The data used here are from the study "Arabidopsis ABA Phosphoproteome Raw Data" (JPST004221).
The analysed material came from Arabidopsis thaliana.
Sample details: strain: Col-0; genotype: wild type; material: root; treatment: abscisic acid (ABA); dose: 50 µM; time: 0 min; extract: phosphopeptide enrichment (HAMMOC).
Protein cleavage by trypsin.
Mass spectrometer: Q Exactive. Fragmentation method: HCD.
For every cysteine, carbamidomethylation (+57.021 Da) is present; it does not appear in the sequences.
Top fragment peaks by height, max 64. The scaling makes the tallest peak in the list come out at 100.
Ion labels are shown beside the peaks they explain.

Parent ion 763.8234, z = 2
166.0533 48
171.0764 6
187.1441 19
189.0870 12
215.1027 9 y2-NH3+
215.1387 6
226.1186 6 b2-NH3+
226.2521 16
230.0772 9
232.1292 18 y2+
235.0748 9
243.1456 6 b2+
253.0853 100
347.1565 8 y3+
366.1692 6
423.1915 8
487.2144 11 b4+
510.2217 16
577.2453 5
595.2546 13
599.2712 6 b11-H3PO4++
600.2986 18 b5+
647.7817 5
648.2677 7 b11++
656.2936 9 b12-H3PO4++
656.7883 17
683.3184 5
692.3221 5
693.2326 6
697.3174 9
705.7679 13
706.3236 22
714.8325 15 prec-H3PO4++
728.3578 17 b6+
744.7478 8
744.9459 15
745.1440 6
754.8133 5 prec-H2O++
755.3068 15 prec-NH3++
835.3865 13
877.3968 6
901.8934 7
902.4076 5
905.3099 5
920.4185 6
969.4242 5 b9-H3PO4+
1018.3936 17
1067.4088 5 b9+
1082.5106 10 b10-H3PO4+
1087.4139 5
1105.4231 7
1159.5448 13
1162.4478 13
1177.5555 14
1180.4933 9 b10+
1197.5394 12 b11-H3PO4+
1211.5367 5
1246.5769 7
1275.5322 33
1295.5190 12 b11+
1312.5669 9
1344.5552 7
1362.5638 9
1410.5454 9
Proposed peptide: NKDELQS[Phospho]DGLDNV
How sure: 99%
PTMs: phosphorylation on S7 | Formula: C58H96N17O29P | Monoisotopic mass: 1525.6297 Da | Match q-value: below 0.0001 | Observed mass: 1525.632 Da | Order not shown by the fragments: N1-K2, D3-E4, S7-G9, N12-V13